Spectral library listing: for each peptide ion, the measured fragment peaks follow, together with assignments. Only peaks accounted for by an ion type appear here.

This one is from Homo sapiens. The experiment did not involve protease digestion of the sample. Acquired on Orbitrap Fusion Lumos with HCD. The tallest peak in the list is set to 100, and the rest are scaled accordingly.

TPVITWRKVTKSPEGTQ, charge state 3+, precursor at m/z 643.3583
130.05 21 y1-NH3
147.08 48 y1
169.13 20 PV-CO internal
171.11 34 a2
197.13 18 PV internal
199.11 26 b2
215.14 12 IT internal
248.12 10 y2
298.18 24 b3
411.26 6 b4
531.24 13 y5
577.33 5 y15^3
609.68 71 y16^3
618.27 17 y6
637.35 22 parent-H2O^3
708.89 11 y12^2
750.40 11 y13-H2O^2
750.90 11 y13-NH3^2
759.41 72 y13^2
806.95 17 y14-H2O^2
807.45 21 y14-H2O^2 isotope
812.46 15 b14^2
815.95 99 y14^2
840.98 27 b15^2
847.41 11 y8
856.47 14 y15-H2O^2
856.97 17 y15-NH3^2
865.48 100 y15^2
882.99 10 b16-NH3^2
891.50 23 b16^2
905.50 5 y16-NH3^2
914.01 30 y16^2
P(correct): 99%

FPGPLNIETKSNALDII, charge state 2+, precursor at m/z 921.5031
120.08 26 immonium F
217.13 13 a2
245.13 17 b2
302.15 14 b3
609.30 7 b6-NH3
676.85 13 b13-NH3^2
721.39 7 b7-H2O
741.90 20 b14^2
790.42 12 b15-H2O^2
790.90 14 b15-NH3^2
799.41 100 b15^2
847.96 16 y16^2
855.96 13 b16^2
856.45 20 b16^2 isotope
868.45 19 b8
969.51 7 b9
1103.59 14 y10
1166.61 22 b11-H2O
1184.62 6 b11
1597.85 14 b15
P(correct): 99%